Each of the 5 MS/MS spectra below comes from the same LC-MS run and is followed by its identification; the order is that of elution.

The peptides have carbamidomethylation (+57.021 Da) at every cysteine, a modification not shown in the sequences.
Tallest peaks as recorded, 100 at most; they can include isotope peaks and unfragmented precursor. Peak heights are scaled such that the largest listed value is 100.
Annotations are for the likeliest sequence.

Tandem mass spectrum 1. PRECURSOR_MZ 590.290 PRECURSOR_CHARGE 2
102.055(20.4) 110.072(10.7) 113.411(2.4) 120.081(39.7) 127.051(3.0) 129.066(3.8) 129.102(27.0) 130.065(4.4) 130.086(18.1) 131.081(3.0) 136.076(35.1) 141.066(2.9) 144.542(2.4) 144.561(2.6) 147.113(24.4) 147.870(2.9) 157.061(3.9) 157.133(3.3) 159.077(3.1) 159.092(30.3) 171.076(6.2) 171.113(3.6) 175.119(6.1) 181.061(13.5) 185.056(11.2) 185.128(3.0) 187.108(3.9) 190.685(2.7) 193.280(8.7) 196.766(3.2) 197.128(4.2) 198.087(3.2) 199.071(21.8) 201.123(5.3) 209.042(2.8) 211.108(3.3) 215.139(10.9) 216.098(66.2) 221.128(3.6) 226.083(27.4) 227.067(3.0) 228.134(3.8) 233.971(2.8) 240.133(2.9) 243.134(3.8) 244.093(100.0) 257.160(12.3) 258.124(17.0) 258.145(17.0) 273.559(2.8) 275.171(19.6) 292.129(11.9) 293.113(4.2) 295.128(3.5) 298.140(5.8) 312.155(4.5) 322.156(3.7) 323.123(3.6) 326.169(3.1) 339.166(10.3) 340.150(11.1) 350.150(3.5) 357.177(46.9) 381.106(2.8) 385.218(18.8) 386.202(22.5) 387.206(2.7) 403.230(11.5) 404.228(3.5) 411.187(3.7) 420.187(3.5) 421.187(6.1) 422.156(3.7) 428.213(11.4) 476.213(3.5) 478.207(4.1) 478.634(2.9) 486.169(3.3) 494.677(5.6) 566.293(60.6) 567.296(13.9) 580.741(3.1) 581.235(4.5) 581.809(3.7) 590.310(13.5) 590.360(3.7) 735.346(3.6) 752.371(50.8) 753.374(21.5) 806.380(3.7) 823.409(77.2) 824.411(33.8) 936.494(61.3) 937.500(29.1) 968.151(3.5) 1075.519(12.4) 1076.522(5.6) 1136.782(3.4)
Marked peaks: 102.06 a1 | 129.10 y1-H2O | 130.09 y1-NH3 | 136.08 imm. Y | 147.11 y1 | 157.13 int(LA-CO) | 159.09 imm. W | 185.13 int(LA) | 216.10 a2 | 226.08 b2-H2O | 227.07 b2-NH3 | 228.13 int(NL) | 244.09 b2 | 257.16 y2-H2O | 258.12 int(AW) | 258.15 y2-NH3 | 275.17 y2 | 292.13 int(YQ) | 322.16 int(WY-CO) | 339.17 b3-H2O | 340.15 b3-NH3 | 350.15 int(WY) | 357.18 b3 | 385.22 y3-H2O | 386.20 y3-NH3 | 387.21 y3-NH3 13C | 403.23 y3 | 411.19 b4-NH3 | 420.19 int(YQQ) | 421.19 int(AWY) | 428.21 b4 | 478.21 int(WYQ) | 566.29 y4 | 567.30 y4 13C | 735.35 y5-NH3 | 752.37 y5 | 753.37 y5 13C | 806.38 y6-NH3 | 823.41 y6 | 824.41 y6 13C | 936.49 y7 | 937.50 y7 13C
Candidate sequences:
- (ac)-SNLAWYQQK | confident
Modified residues: acetylation on the N-terminus

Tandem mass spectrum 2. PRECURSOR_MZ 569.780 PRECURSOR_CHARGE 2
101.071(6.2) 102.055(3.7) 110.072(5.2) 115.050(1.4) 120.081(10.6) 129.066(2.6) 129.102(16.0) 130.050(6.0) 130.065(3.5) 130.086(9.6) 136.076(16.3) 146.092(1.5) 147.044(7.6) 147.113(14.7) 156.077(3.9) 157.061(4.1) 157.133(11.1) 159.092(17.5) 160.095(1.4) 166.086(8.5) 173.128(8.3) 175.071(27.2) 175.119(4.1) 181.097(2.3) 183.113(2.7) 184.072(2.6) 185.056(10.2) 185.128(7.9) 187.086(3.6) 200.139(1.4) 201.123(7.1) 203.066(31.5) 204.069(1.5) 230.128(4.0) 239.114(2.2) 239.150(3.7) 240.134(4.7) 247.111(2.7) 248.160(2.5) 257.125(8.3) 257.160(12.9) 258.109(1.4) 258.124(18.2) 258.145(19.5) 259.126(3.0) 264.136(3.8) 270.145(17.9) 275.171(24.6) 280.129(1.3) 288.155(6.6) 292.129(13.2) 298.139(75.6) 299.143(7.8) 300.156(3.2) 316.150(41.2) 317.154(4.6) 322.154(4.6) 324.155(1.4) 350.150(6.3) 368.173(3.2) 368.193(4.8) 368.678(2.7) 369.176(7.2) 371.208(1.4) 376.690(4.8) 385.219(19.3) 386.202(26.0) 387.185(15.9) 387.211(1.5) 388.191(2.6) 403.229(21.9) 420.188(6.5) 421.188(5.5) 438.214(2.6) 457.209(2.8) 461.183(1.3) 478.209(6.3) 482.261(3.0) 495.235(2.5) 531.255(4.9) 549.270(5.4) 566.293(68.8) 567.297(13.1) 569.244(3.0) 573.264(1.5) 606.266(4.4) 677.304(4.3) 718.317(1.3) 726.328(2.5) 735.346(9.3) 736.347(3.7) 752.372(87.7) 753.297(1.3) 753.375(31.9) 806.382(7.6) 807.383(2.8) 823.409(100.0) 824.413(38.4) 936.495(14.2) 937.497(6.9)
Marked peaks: 101.07 imm. Q | 129.10 y1-H2O | 130.09 y1-NH3 | 136.08 imm. Y | 147.11 y1 | 157.13 int(LA-CO) | 159.09 imm. W | 160.10 imm. W 13C | 175.07 a2 | 185.06 b2-H2O | 185.13 int(LA) | 203.07 b2 | 204.07 b2 13C | 230.13 int(AW-CO) | 257.13 int(QQ) | 257.16 y2-H2O | 258.12 int(AW) | 258.15 y2-NH3 | 259.13 int(AW) 13C | 264.14 int(YQ-CO) | 275.17 y2 | 288.16 a3 | 292.13 int(YQ) | 298.14 b3-H2O | 299.14 b3-H2O 13C | 300.16 int(N(deam)LA) | 316.15 b3 | 317.15 b3 13C | 322.15 int(WY-CO) | 350.15 int(WY) | 368.17 y5-NH3++ | 368.68 y5-NH3++ 13C | 369.18 b4-H2O | 371.21 int(LAW) | 376.69 y5++ | 385.22 y3-H2O | 386.20 y3-NH3 | 387.19 b4 | 388.19 b4 13C | 403.23 y3 | 420.19 int(YQQ) | 421.19 int(AWY) | 478.21 int(WYQ) | 549.27 y4-NH3 | 566.29 y4 | 567.30 y4 13C | 573.26 b5 | 606.27 int(WYQQ) | 718.32 b6-H2O | 735.35 y5-NH3 | 736.35 y5-NH3 13C | 752.37 y5 | 753.38 y5 13C | 806.38 y6-NH3 | 807.38 y6-NH3 13C | 823.41 y6 | 824.41 y6 13C | 936.50 y7 | 937.50 y7 13C
Candidate sequences:
- SN(deam)LAWYQQK | confident
Modified residues: deamidation on N2

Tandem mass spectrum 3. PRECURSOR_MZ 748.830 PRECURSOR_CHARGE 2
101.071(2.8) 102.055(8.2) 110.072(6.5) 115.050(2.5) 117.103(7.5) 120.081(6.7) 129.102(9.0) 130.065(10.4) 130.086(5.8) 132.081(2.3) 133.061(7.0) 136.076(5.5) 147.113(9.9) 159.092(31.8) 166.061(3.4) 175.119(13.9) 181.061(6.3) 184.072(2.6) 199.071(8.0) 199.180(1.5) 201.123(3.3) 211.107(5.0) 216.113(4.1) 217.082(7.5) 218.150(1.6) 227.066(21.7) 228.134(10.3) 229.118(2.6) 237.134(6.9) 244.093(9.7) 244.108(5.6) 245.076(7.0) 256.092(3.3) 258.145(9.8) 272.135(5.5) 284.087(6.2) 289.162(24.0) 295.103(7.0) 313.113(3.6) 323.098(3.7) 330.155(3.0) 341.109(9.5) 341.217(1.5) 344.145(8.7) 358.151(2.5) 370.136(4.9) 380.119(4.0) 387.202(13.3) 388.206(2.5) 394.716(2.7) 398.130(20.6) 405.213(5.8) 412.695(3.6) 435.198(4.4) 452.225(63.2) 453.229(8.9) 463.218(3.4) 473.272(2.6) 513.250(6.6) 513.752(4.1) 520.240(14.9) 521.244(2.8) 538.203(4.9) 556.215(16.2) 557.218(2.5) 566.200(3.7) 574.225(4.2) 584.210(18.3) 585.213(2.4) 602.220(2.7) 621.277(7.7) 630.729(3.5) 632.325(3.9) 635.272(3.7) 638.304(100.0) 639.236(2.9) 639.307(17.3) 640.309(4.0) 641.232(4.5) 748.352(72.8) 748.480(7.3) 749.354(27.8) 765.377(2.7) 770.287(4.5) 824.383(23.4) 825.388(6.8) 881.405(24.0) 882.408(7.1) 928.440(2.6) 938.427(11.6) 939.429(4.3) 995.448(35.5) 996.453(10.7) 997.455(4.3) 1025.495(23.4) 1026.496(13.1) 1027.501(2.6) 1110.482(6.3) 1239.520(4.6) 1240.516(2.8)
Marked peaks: 102.06 a1 | 115.05 int(GG) | 136.08 imm. Y | 159.09 imm. W | 175.12 y1 | 216.11 int(GW-CO) | 217.08 int(ED-CO) | 227.07 int(ED-H2O) | 244.11 int(GW) | 245.08 int(ED) | 258.15 b2 | 272.14 y2-NH3 | 289.16 y2 | 358.15 int(GGGW) | 435.20 y3-NH3 | 452.23 y3 | 453.23 y3 13C | 621.28 y4-NH3 | 638.30 y4 | 639.31 y4 13C | 640.31 y4 13C2 | 824.38 y5 | 825.39 y5 13C | 881.41 y6 | 882.41 y6 13C | 938.43 y7 | 939.43 y7 13C | 995.45 y8 | 996.45 y8 13C | 997.46 y8 13C2 | 1110.48 y9 | 1239.52 y10 | 1240.52 y10 13C
Candidate sequences:
- (ac)-SKEDGGGWWYNR | confident
Modified residues: acetylation on the N-terminus; Organism: Homo sapiens

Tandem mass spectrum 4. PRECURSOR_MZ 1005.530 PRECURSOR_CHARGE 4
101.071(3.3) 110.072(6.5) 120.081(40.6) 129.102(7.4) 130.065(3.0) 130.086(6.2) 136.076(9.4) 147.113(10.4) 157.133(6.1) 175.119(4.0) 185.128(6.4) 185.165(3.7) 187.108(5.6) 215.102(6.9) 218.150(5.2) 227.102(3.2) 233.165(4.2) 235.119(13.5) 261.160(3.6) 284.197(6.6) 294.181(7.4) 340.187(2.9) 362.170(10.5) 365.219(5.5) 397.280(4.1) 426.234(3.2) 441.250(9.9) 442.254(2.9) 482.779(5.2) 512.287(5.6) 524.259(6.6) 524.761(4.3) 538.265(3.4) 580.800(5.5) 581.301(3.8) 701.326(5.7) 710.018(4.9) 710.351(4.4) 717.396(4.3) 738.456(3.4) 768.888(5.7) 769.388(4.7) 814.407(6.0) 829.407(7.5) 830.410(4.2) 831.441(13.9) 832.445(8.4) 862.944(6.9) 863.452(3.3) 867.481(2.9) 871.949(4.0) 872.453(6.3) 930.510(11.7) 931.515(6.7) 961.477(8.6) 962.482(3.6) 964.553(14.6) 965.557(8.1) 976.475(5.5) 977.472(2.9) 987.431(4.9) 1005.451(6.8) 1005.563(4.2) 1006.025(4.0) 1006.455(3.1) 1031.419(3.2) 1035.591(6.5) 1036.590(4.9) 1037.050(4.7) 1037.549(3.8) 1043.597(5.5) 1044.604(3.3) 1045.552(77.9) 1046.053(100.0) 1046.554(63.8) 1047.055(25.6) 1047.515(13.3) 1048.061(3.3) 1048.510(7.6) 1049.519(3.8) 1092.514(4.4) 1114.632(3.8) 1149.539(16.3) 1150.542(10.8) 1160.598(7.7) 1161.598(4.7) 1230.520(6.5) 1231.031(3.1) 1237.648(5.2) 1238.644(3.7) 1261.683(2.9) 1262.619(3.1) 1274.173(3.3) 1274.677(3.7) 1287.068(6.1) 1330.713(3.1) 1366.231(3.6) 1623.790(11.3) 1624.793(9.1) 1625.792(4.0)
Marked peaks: 101.07 imm. Q | 120.08 imm. F | 129.10 y1-H2O | 130.09 y1-NH3 | 136.08 imm. Y | 147.11 y1 | 284.20 int(ALV) | 294.18 y2 | 441.25 y3 | 442.25 y3 13C | 538.27 int(NYIF) | 717.40 y5 | 814.41 y6-NH3 | 831.44 y6 | 832.45 y6 13C | 930.51 y7 | 931.52 y7 13C | 1043.60 y8 | 1044.60 y8 13C | 1045.55 y17++ | 1046.05 y17++ 13C | 1046.55 y17++ 13C2 | 1047.06 y17++ 13C3 | 1114.63 y9
Candidate sequences:
- (ac)-NDYVEKGTQGKIVDLVKELDRDTVFALVNYIFFK | probable
Modified residues: acetylation on the N-terminus; Organism: Homo sapiens

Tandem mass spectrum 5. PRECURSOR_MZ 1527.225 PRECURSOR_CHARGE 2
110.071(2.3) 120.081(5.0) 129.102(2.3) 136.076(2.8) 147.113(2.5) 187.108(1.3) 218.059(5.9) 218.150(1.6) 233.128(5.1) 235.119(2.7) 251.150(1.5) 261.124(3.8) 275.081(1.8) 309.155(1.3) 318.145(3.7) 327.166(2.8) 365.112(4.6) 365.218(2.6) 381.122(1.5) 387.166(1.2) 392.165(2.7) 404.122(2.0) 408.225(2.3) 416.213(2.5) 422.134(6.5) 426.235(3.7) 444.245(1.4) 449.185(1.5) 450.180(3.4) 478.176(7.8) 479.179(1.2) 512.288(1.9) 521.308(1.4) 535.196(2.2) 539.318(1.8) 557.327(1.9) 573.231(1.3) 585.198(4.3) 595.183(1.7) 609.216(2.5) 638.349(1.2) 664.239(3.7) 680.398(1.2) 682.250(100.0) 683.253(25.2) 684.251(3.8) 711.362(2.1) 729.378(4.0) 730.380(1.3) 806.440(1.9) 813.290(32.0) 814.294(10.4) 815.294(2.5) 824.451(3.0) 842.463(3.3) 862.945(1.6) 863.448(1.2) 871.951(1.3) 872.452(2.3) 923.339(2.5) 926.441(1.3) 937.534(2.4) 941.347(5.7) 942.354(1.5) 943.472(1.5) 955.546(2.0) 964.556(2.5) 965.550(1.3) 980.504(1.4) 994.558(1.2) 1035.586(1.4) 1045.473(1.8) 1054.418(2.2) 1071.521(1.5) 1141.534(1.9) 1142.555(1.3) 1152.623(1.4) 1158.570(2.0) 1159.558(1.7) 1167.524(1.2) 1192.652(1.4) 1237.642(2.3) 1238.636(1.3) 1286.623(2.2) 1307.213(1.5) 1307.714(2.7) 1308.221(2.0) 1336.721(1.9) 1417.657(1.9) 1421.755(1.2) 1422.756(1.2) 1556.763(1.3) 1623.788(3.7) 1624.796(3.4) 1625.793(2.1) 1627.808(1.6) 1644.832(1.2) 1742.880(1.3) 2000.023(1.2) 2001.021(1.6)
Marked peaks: 136.08 imm. Y | 187.11 int(SV) | 218.06 int(GC) | 233.13 int(PY-CO) | 261.12 int(PY) | 275.08 int(GCG) | 318.15 int(PYG) | 327.17 b4-H2O | 365.11 y3 | 381.12 int(YGC) | 392.17 int(MPY) | 404.12 y4-H2O | 422.13 y4 | 426.24 b5-H2O | 444.25 b5 | 449.19 int(MPYG) | 478.18 int(PYGC) | 479.18 int(PYGC) 13C | 535.20 int(PYGCG) | 539.32 b6-H2O | 557.33 b6 | 585.20 y5 | 664.24 y6-H2O | 682.25 y6 | 683.25 y6 13C | 684.25 y6 13C2 | 711.36 b8-H2O | 729.38 b8 | 730.38 b8 13C | 813.29 y7 | 814.29 y7 13C | 815.29 y7 13C2 | 824.45 b9-H2O | 842.46 b9 | 923.34 y8-H2O | 937.53 b10-H2O | 941.35 y8 | 942.35 y8 13C | 955.55 b10 | 994.56 b11-H2O | 1152.62 b13-H2O | 1167.52 y10 | 1627.81 b17-NH3 | 1644.83 b17 | 2000.02 b20 | 2001.02 b20 13C
Candidate sequences:
- ASVSVLGDILGSAMQNTQNLLQMPYGCGE | confident
Modified residues: only the fixed ones; Organism: Homo sapiens

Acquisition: This sample is of Homo sapiens origin. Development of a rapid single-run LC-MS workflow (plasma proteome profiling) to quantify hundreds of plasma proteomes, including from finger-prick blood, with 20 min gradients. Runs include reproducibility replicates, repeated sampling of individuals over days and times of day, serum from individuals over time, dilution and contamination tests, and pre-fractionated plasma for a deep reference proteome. Method used for fragmentation: HCD.